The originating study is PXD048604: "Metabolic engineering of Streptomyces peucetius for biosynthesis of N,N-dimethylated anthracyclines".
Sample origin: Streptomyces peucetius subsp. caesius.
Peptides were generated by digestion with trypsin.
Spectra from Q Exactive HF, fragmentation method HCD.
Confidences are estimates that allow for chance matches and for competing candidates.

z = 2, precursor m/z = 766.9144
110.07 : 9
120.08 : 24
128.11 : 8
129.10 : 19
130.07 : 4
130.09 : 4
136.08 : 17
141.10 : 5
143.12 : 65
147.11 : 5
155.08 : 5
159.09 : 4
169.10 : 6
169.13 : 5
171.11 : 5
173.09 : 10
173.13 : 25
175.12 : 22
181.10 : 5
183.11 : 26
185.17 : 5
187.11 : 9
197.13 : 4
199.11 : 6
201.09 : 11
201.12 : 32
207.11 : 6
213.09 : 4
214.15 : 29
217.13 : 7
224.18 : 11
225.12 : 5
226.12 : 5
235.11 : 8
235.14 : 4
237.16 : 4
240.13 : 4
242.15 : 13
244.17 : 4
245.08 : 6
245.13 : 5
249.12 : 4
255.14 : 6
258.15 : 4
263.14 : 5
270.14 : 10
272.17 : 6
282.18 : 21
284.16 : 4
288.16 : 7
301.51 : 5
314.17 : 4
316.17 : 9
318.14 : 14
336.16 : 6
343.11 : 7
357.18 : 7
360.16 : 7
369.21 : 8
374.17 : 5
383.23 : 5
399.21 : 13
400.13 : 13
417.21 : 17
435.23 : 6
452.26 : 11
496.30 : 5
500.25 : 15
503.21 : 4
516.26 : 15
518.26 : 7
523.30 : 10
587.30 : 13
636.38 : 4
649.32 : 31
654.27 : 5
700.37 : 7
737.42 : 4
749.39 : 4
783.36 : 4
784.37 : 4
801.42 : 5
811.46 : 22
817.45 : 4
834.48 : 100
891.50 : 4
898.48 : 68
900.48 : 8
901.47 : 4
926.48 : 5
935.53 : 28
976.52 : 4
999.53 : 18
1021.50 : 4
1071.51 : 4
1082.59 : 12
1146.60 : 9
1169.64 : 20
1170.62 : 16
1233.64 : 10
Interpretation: VTVSFTPTLAPM[Oxidation]PR [0.99]
Calculated mass: 1531.8069 Da
Error: +4.8 ppm
Cleavages seen: 11 of 13
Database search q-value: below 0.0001
Protein match: N-acetyl-gamma-glutamyl-phosphate reductase (argC, A0ABY6IEJ5)
Protein positions: 223-236
Residues the ladder does not order: V1-T2, P11-M12
Annotation: 120.08 is F immonium, 173.13 is a2, 175.12 is y1, 183.11 is b2-H2O, 201.12 is b2, 255.14 is y2-NH3, 270.14 is internal-TVS-H2O, 272.17 is y2, 282.18 is b3-H2O, 288.16 is internal-TVS, 318.14 is internal-SFT-H2O, 336.16 is internal-SFT, 369.21 is b4-H2O, 383.23 is internal-PTLA, 452.26 is y4-CH4SO, 516.26 is y4, 523.30 is y5-CH4SO, 587.30 is y5, 636.38 is y6-CH4SO, 700.37 is y6, 801.42 is y7, 834.48 is y8-CH4SO, 898.48 is y8, 935.53 is y9-CH4SO, 999.53 is y9, 1082.59 is y10-CH4SO, 1146.60 is y10, 1169.64 is y11-CH4SO, 1233.64 is y11